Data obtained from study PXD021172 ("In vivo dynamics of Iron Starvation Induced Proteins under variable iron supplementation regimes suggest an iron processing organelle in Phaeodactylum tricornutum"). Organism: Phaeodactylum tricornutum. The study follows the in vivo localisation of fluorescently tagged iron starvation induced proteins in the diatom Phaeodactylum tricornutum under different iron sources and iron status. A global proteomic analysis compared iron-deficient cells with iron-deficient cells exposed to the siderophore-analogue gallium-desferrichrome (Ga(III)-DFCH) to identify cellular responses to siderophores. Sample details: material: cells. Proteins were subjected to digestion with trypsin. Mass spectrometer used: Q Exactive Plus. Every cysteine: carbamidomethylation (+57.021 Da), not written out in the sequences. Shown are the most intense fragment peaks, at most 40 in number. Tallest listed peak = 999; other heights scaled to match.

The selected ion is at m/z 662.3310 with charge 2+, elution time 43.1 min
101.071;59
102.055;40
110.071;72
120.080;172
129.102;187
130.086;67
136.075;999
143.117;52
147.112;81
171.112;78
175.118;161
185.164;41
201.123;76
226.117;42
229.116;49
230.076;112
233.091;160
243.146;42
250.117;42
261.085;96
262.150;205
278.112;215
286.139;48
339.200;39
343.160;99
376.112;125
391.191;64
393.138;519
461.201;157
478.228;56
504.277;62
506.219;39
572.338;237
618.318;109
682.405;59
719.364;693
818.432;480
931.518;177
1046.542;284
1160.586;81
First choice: YNDLVTNLESR
Assignment confidence: 99%
Theoretical neutral mass: 1322.6466 Da; Share of listed intensity explained: 75%; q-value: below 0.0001; Source protein: Aminotransferase (PHATRDRAFT_45701, B7FYK5); Position in protein: 316-326; Taxon: Phaeodactylum tricornutum; Precursor neutral mass: 1322.647 Da; Order not shown by the fragments: none
Fragment annotation:
102.055 → immonium E
136.075 → immonium Y
175.118 → y1
201.123 → int VT
229.116 → int DL
230.076 → int ND
250.117 → a2
261.085 → b2-NH3
262.150 → y2
278.112 → b2
343.160 → int NDL
376.112 → b3-NH3
391.191 → y3
393.138 → b3
478.228 → a4
504.277 → y4
506.219 → b4
618.318 → y5
719.364 → y6
818.432 → y7
931.518 → y8
1046.542 → y9
1160.586 → y10